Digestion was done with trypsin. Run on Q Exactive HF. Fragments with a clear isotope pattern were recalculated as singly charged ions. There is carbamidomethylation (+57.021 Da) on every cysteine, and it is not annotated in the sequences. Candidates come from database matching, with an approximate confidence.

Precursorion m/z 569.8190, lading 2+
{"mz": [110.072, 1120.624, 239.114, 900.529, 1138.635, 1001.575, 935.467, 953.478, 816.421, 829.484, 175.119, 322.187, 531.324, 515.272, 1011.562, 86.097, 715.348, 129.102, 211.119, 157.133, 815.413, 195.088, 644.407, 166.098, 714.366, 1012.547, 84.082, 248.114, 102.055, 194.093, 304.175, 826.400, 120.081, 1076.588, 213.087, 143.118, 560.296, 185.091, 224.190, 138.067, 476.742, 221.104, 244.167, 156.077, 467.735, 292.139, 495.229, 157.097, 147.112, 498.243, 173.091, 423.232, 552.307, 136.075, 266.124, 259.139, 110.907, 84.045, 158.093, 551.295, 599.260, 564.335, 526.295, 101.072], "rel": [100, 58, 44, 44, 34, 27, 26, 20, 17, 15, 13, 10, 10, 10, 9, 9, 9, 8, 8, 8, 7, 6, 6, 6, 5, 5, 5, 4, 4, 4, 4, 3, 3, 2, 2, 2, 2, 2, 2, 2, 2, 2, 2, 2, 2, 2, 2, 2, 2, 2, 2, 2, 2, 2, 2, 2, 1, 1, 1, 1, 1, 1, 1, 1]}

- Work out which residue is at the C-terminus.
  Arginine (R).

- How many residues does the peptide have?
  Peptide length = 11 residues.

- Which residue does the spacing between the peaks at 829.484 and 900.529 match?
  Gap: 71.045 | Match: alanine (A) | Residue mass: 71.037

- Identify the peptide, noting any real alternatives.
  HTANAIGVVTR
Certainty: 99%
Competing matches: none in contention

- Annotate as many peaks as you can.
  86.097 = Imm-L/I; 110.072 = Imm-H; 129.102 = int(GV-CO); 157.097 = int(GV); 158.093 = y1-NH3; 173.091 = int(TA); 175.119 = y1; 211.119 = a2; 221.104 = b2-H2O; 239.114 = b2; 248.114 = b5++; 259.139 = y2-NH3; 292.139 = b3-H2O; 423.232 = b9-H2O++; 495.229 = b5; 531.324 = y5; 644.407 = y6; 829.484 = y8; 900.529 = y9; 1001.575 = y10; 1138.635 = precursor

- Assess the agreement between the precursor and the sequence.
  The deviation from the calculated m/z of 569.8200 is -1.8 ppm.

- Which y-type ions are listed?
  y1, y5, y6, y8, y9 and y10.